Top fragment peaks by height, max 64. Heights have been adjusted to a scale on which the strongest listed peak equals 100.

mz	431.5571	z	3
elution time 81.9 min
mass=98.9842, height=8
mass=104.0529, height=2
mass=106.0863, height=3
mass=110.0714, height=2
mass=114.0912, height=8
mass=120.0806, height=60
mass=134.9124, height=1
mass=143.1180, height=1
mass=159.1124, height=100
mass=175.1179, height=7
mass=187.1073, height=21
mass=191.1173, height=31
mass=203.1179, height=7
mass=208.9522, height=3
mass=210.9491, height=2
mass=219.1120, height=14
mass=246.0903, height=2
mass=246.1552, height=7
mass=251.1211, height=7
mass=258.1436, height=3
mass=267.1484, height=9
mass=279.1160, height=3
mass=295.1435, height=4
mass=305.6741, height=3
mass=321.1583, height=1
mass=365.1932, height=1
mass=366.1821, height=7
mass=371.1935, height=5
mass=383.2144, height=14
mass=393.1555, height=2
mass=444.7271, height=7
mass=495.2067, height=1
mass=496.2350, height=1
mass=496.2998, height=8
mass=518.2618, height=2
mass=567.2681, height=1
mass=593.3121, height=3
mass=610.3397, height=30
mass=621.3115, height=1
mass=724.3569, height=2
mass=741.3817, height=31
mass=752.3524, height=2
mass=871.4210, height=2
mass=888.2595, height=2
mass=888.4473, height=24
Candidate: SVAFFMNIHAR
Probability: 99%
PTMs: none | Molecular formula: C59H89N17O14S | Share of listed intensity explained: 91% | Backbone bonds with an ion: 9 of 10 | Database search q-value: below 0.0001 | From protein: Oligoendopeptidase F (BATR1942_14395, A0ABN3ZHZ2) | Precursor neutral mass: 1291.649 Da
Interpreted peaks:
- 104.05: M immonium
- 110.07: H immonium
- 120.08: F immonium
- 159.11: a2
- 175.12: y1
- 187.11: b2
- 191.12: int AF-CO
- 219.11: int AF
- 246.09: int MN
- 246.16: y2
- 251.12: int FM-CO
- 258.14: b3
- 267.15: int FF-CO
- 279.12: int FM
- 295.14: int FF
- 305.67: y5++
- 365.19: int NIH
- 366.18: int AFF
- 371.19: y6++
- 383.21: y3
- 393.16: int FMN
- 444.73: y7++
- 496.24: int MNIH
- 496.30: y4
- 518.26: y8++
- 593.31: y5-NH3
- 610.34: y5
- 724.36: y6-NH3
- 741.38: y6
- 871.42: y7-NH3
- 888.45: y7

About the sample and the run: organism=Bacillus atrophaeus ATCC 9372. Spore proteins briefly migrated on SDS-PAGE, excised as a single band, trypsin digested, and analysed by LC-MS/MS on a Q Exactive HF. Conditions of this sample: strain: ATCC 9372; material: spores; extract: SDS-PAGE single band, trypsin digest. Digestion was done with trypsin. MS instrument: Q Exactive HF.